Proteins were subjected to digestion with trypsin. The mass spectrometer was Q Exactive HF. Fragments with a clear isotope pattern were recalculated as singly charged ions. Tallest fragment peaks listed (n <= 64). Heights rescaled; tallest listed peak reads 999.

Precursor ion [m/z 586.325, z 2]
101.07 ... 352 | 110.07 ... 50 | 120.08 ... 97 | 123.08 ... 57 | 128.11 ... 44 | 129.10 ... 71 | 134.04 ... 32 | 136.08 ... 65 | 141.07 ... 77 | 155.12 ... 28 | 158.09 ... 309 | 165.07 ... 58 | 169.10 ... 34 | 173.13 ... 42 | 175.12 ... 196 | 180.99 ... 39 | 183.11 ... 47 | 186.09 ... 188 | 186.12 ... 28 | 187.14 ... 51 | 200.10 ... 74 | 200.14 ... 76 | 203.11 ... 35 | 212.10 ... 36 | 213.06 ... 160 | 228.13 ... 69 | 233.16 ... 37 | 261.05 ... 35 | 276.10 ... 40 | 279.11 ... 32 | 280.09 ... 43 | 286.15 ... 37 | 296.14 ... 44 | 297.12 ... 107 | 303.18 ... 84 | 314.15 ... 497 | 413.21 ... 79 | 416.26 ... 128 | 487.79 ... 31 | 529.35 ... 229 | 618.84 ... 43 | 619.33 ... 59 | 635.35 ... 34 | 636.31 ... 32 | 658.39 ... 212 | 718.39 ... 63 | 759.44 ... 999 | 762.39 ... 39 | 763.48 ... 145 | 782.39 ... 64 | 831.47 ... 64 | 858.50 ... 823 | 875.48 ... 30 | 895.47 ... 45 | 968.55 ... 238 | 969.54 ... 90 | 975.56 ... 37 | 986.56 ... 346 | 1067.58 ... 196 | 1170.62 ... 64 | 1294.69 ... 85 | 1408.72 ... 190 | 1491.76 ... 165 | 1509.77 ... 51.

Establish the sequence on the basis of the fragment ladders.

Precursor (2+) at m/z 586.325: neutral mass 1170.635 Da.

Beginning at water plus a proton (19.018), read the y ions from the C-terminus:
y1 175.12: +156.10 = R
y2 303.18: +128.06 = Q
y3 416.26: +113.08 = L/I
y4 529.35: +113.09 = L/I
y5 658.39: +129.04 = E
y6 759.44: +101.05 = T
y7 858.50: +99.06 = V
y8 986.56: +128.06 = Q
Mass difference, last y ion to MH+: 185.08 = possibly A + N, or G + Q (order not shown)

b series from the N-terminal end, starting value H+ (1.007):
b2 186.09: +185.08 = possibly A + N, or G + Q (order not shown)
b3 314.15: +128.06 = Q
b4 413.21: +99.06 = V

Reading, N- to C-terminus: <gap 185.08>QVTELLQR (unresolved stretches are given as masses). L stands for leucine or isoleucine, which have the same mass.

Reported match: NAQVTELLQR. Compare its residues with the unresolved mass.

185.08: NA, 185.080 by calculation
Whole peptide: calculated 1170.636 Da, measured 1170.635.

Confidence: 99%
Ion assignments:
175.12 y1
303.18 y2
416.26 y3
529.35 y4
658.39 y5
759.44 y6
858.50 y7
986.56 y8
186.09 b2
314.15 b3
413.21 b4
968.55 y8-H2O
969.54 y8-NH3
296.14 b3-H2O
297.12 b3-NH3
158.09 a2
286.15 a3
200.10 internal AQ
200.14 internal QV-CO
228.13 internal QV
101.07 Imm-Q